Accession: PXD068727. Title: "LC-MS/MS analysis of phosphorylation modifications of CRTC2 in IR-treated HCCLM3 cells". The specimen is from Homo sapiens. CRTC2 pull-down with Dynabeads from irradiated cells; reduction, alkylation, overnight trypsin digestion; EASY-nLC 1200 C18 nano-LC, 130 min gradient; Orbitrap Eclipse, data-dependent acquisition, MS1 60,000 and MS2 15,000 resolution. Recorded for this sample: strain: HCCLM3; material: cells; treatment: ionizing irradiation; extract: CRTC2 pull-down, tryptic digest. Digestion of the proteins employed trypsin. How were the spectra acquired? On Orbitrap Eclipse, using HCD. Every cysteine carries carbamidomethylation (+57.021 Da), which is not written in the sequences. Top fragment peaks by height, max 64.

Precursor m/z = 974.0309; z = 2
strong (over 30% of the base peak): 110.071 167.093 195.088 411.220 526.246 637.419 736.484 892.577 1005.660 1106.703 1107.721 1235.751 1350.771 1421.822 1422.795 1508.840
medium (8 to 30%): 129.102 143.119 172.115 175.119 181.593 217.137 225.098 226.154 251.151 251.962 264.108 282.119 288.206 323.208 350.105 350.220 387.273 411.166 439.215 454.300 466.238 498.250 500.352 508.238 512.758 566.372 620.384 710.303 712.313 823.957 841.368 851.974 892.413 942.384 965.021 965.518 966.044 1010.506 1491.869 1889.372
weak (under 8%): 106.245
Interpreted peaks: y1 at 175.119 | y2 at 288.206 | y3 at 387.273 | y4 at 500.352 | y5 at 637.419 | y6 at 736.484 | y8 at 892.577 | y9 at 1005.660 | y10 at 1106.703 | y11 at 1235.751 | y12 at 1350.771 | y13 at 1421.822 | y14 at 1508.840 | y16^2+ at 851.974 | b4 at 439.215 | b5 at 526.246 | b7 at 712.313 | b9 at 942.384 | y5-NH3 at 620.384 | b5-H2O at 508.238 | a2 at 217.137 | a4 at 411.220 | a5 at 498.250 | p-H2O^2+ at 965.021 | p-NH3^2+ at 965.518 | GH-CO internal at 167.093 | GH internal at 195.088 | HS internal at 225.098 | HL internal at 251.151 | GHS-H2O internal at 264.108 | GHS internal at 282.119 | VHL internal at 350.220 | HSAD internal at 411.166 | Imm-H at 110.071
Leading candidate: MLGHSADETIGVVHLVLR 0.99
Modified residues: none | Precursor error: +3.3 ppm | Share of listed intensity explained: 73% | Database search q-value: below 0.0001